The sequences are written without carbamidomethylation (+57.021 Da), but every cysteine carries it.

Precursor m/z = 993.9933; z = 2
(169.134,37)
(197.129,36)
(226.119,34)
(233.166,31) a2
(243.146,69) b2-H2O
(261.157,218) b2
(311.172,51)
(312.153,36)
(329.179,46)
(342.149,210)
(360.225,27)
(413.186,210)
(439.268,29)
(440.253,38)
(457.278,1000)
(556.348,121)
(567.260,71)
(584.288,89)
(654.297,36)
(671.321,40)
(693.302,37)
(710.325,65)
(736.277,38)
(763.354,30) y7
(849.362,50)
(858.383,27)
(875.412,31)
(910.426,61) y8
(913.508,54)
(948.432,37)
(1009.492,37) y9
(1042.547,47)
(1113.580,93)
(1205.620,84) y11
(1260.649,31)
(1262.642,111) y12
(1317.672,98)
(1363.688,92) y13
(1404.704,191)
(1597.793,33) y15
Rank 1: FLESFTGPVVFSVESEGR
Chance of being right: 0.90
Theoretical neutral mass: 1985.9735 Da
Share of listed intensity explained: 21%
Protein: Transcription-repair-coupling factor (mfd, A0A7H8UIK5)
Position in protein: 377-394
Taxon: Enterobacter cloacae
Measured neutral mass: 1985.972 Da
Residues whose order the peaks leave open: F1-L2, S4-F5, P8-V9, S12-R18

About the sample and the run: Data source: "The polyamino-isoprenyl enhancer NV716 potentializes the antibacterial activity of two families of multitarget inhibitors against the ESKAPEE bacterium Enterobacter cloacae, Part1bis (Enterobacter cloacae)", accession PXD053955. The biological source of the sample is Enterobacter cloacae. The peptides come from proteins digested with trypsin. For these measurements the instrument was Q Exactive Plus. Fragments with a clear isotope pattern were recalculated as singly charged ions.